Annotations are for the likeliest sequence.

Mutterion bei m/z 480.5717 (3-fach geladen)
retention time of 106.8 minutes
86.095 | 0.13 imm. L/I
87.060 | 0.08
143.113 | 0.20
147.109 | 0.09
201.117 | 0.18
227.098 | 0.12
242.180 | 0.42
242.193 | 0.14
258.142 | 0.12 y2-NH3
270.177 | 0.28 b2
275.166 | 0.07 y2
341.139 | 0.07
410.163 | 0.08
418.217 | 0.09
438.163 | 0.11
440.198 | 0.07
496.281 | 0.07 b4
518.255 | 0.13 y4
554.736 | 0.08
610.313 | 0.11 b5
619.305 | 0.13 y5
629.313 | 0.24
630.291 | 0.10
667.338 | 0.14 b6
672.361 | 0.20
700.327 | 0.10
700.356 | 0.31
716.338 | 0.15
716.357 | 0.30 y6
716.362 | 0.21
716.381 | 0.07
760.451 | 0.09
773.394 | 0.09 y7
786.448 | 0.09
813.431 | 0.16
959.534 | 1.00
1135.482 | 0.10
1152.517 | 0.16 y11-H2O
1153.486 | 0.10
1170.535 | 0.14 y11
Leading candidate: [Carbamidomethyl]-LVPENGGPTNEQK
Est. probability: 0.70
Precursor neutral mass: 1438.693 Da

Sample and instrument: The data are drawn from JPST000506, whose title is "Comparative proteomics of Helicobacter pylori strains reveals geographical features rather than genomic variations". Conditions of this sample: organism: Helicobacter pylori. enzyme=trypsin.